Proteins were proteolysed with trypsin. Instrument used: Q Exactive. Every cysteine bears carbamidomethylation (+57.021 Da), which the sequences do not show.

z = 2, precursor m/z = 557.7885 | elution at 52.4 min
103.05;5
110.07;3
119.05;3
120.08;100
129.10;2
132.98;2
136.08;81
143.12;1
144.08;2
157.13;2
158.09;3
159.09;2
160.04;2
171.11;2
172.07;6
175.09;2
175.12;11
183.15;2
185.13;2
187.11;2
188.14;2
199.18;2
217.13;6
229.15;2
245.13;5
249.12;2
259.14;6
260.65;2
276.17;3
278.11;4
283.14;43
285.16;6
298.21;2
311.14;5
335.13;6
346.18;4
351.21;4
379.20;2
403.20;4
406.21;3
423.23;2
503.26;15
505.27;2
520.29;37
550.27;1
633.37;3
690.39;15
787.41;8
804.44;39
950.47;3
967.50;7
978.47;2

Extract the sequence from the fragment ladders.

The 2+ precursor at m/z 557.7885 corresponds to a neutral mass of 1113.562 Da.

Here is the y series, read from the C-terminus and starting from water plus a proton (19.018):
y1 175.12: +156.10 = R
y2 276.17: +101.05 = T
y3 423.23: +147.06 = F
y4 520.29: +97.06 = P
y5 633.37: +113.08 = L/I
y6 690.39: +57.02 = G
y7 804.44: +114.05 = N
y8 967.50: +163.06 = Y
Final y -> MH+: 147.07 = F

For the matched peptide, FYNGLPFTR, the calculated mass is 1113.561 Da. Telling L from I takes more than these masses.

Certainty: very high, 99%
Matched peaks: 120.08 imm(F); 136.08 imm(Y); 283.14 a(2); 804.44 y(7); 520.29 y(4); 690.39 y(6); 503.26 y(4)-NH3; 175.12 y(1); 787.41 y(7)-NH3; 967.50 y(8); 285.16 internal NGL; 172.07 internal NG; 259.14 y(2)-NH3; 335.13 internal YNG; 217.13 internal PF-CO; 245.13 internal PF; 311.14 b(2); 278.11 internal YN; 346.18 internal PFT; 950.47 y(8)-NH3; 406.21 y(3)-NH3; 158.09 y(1)-NH3; 633.37 y(5); 276.17 y(2); 144.08 internal NG-CO; 249.12 internal FT; 171.11 internal GL; 260.65 y(4)^2; 423.23 y(3); 143.12 internal GL-CO